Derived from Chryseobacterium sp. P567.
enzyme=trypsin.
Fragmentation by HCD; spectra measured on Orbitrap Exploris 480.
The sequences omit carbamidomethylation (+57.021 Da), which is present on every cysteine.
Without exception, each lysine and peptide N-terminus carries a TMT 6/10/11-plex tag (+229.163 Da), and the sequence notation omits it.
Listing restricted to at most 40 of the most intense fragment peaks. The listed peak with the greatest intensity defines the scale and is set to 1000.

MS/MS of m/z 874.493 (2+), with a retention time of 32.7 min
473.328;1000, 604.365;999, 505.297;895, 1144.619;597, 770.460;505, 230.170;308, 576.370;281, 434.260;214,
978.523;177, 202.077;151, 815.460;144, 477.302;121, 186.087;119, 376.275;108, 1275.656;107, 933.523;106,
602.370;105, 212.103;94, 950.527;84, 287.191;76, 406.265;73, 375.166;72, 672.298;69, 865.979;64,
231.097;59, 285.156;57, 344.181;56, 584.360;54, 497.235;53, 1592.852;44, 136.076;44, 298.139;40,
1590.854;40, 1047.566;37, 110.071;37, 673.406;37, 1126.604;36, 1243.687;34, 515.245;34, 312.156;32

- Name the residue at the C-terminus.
  Lysine, K.

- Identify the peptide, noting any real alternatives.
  {"GFAVPNYPAEPK": "firm, 99%"}

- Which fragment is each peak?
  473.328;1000 y(2), 604.365;999 b(4), 505.297;895 b(3), 1144.619;597 y(8), 770.460;505 y(5), 230.170;308 whole tag, 576.370;281 a(4), 434.260;214 b(2),
978.523;177 b(7), 202.077;151 ?, 815.460;144 b(6), 477.302;121 a(3), 186.087;119 ?, 376.275;108 y(1), 1275.656;107 b(10), 933.523;106 y(6),
602.370;105 y(3), 212.103;94 int PN, 950.527;84 a(7), 287.191;76 b(1), 406.265;73 a(2), 375.166;72 int PNY, 672.298;69 int PNYPAE, 865.979;64 p-NH3++,
231.097;59 ?, 285.156;57 ?, 344.181;56 ?, 584.360;54 y(3)-H2O, 497.235;53 ?, 1592.852;44 ?, 136.076;44 imm Y, 298.139;40 int PAE,
1590.854;40 ?, 1047.566;37 y(7), 110.071;37 ?, 673.406;37 y(4), 1126.604;36 y(8)-H2O, 1243.687;34 y(9), 515.245;34 ?, 312.156;32 ?